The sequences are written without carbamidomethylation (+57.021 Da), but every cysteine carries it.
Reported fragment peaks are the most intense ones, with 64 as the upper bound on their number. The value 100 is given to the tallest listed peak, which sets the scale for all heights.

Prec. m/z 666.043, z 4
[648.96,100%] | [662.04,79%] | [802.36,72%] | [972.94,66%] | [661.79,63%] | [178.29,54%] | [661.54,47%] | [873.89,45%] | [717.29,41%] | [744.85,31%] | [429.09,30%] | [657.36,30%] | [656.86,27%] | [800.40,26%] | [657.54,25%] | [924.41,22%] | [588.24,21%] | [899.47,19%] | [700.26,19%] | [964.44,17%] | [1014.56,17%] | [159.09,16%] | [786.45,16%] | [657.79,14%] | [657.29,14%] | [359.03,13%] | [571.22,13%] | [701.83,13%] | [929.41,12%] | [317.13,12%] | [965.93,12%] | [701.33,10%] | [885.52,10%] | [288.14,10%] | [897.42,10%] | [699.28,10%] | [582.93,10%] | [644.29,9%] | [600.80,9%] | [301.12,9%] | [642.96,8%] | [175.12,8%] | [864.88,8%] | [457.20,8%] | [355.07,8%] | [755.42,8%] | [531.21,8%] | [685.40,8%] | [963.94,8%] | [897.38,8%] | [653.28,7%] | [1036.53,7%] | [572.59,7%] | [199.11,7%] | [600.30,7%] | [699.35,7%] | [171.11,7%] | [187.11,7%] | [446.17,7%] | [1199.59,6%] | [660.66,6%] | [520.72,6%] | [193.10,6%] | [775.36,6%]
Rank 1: WTDNAEPTE[Methyl]DSSDYHVTTSQHAR [0.90]
Mods: methylation on E9
Molecular formula: C111H161N33O44
Monoisotopic mass: 2660.1375 Da
Explained intensity: 67%
Cleavages seen: 14 of 22
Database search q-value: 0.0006
Protein match: Translation initiation factor IF-2 (infB, P0A706)
Location: 215-237
Order taken from the database: W1-T2, D3-A5, S12-D13, T18-A22
Peak annotations: y17(3+) 648.96, p-17(4+)+i 662.04, y14(2+) 802.36, y17(2+) 972.94, p-17(4+) 661.79, p-18(4+) 661.54, y15(2+) 873.89, b6 717.29, y13(2+) 744.85, y7 800.40, y16(2+) 924.41, b5 588.24, y8 899.47, b6-17 700.26, immonium W 159.09, b5-17 571.22, y12(2+)+i 701.83, y12(2+) 701.33, b2 288.14, b6-18 699.28, y15(3+) 582.93, y10(2+)+i 600.80, DNA internal 301.12, y1 175.12, y15-18(2+) 864.88, PTE[Methyl]D internal 457.20, y17-18(2+) 963.94, b8-18 897.38, y9 1036.53, PT internal 199.11, y10(2+) 600.30, y6 699.35, PT-28 internal 171.11, y10 1199.59

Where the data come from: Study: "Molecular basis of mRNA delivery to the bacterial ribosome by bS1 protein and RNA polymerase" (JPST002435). Derived from Escherichia coli. Sample details: fraction: peptide SEC fraction 10. Protease used: trypsin. The spectra come from Orbitrap Fusion Lumos, and fragmentation was by HCD.